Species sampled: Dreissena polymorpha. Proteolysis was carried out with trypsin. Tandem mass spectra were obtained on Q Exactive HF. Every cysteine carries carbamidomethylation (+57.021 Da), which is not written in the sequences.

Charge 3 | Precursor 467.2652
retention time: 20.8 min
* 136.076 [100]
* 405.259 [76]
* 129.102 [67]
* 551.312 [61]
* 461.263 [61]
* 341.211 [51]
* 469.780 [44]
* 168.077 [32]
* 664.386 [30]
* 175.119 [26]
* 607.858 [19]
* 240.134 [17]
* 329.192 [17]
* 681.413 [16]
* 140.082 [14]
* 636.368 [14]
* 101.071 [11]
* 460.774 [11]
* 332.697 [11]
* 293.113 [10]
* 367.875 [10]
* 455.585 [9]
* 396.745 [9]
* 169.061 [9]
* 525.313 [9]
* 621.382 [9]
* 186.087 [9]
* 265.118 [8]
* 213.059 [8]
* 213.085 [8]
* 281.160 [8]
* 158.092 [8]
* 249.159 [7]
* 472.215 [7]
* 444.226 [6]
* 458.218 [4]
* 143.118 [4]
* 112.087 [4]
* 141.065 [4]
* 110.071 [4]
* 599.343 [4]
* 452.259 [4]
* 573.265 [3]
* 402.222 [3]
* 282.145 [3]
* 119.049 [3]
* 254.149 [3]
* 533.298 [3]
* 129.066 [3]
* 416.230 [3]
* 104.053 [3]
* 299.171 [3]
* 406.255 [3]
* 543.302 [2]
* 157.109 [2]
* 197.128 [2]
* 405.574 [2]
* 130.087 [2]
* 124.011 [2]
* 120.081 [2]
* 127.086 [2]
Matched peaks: 101.071 a(1); 112.087 R-NH3 immonium; 136.076 Y immonium; 157.109 y(1)-H2O; 158.092 a(2); 168.077 b(2)-H2O; 169.061 b(2)-NH3; 175.119 y(1); 186.087 b(2); 197.128 internal PV; 265.118 internal YE-CO; 281.160 b(3)-H2O; 282.145 b(3)-NH3; 293.113 internal YE; 299.171 b(3); 329.192 y(3); 332.697 y(6)-NH3++; 341.211 y(6)++; 367.875 y(9)+++; 396.745 y(7)-NH3++; 405.259 y(7)++; 405.574 y(10)+++; 444.226 b(4)-H2O; 460.774 y(8)-H2O++; 461.263 parent-H2O+++; 469.780 y(8)++; 551.312 y(9)++; 573.265 b(5)-H2O; 599.343 y(10)-NH3++; 607.858 y(10)++; 636.368 y(11)++; 664.386 y(6)-NH3; 681.413 y(6)
Top candidate: QGLYEKPVRPGR
Estimated probability: 0.99
Mods: none
Molecular formula: C62H102N20O17
Monoisotopic mass: 1398.7732 Da
Explained intensity: 77%
Bonds covered: 8 of 11
Organism: Dreissena polymorpha
Observed mass: 1398.774 Da
Residues the ladder does not order: P7-R9, P10-G11